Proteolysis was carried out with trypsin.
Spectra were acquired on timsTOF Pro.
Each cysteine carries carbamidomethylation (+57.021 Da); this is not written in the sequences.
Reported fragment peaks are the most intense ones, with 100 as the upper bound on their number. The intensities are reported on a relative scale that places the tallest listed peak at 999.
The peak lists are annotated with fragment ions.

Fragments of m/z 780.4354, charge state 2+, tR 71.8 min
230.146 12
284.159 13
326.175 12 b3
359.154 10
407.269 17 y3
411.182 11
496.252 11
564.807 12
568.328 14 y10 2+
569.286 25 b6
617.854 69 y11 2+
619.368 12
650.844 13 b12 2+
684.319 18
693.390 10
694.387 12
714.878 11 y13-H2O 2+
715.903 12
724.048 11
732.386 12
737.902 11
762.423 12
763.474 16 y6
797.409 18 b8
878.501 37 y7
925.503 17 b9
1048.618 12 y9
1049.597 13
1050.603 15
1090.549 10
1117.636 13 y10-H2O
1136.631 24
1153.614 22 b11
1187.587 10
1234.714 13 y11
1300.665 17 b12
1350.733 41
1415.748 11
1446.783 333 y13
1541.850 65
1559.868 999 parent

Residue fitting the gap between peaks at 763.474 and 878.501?
The gap equals 115.027 and corresponds to aspartate (D), which has a residue mass of 115.027.

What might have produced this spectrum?
IPDVSGLDKVEFLK (0.99)

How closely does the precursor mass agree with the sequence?
Error in ppm: -2.8 (calculated m/z 780.4376).